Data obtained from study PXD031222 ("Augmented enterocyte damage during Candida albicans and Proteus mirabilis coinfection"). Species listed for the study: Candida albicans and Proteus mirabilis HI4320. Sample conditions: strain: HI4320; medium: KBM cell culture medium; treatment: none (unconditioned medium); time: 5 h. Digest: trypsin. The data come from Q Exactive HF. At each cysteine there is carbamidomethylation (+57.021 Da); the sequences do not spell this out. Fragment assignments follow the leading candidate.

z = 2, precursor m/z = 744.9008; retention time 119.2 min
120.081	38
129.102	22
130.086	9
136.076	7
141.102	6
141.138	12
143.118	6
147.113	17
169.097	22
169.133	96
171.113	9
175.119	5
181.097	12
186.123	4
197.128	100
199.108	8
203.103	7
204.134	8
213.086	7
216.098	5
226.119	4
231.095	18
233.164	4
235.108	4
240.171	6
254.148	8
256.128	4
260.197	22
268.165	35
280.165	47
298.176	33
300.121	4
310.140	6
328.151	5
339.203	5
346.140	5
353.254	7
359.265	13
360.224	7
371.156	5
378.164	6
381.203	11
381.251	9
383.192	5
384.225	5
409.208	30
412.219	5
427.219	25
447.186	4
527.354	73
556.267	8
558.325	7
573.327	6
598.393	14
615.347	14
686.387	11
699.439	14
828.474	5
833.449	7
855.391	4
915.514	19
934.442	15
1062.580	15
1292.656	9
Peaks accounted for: {"y1 +K": 147.113, "y2 +L": 260.197, "y3 +V": 359.265, "y5 +PA": 527.354, "y6 +A": 598.393, "y7 +T": 699.439, "y8 +E": 828.474, "y9 +S": 915.514, "y10 +F": 1062.580, "b2 +(+26.02)-VA": 197.128, "b3 +T": 298.176, "b4 +E": 427.219, "y1-18": 129.102, "y1-17": 130.086, "b3-18": 280.165, "b4-18": 409.208, "a2": 169.133, "internal-AP-28": 141.102, "internal-AV-28": 143.118, "internal-AP": 169.097, "internal-AV": 171.113, "internal-TE-28": 203.103, "internal-TE-18": 213.086, "internal-TE": 231.095, "internal-FS": 235.108, "internal-PAV": 268.165, "internal-APAV": 339.203, "internal-TEF": 378.164, "internal-PAVL": 381.251, "immonium F": 120.081}
Candidate sequences:
  (+26.02)-VATEFSETAPAVLK (highly likely, 85%)
PTMs: an acetaldehyde adduct on the N-terminus | Precursor mass error: -0.1 ppm | Matched intensity: 75% | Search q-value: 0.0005 | Source protein: Phosphoglycerate kinase (pgk, B4EUH8) | Protein positions: 259-272 | Protein's organism: Proteus mirabilis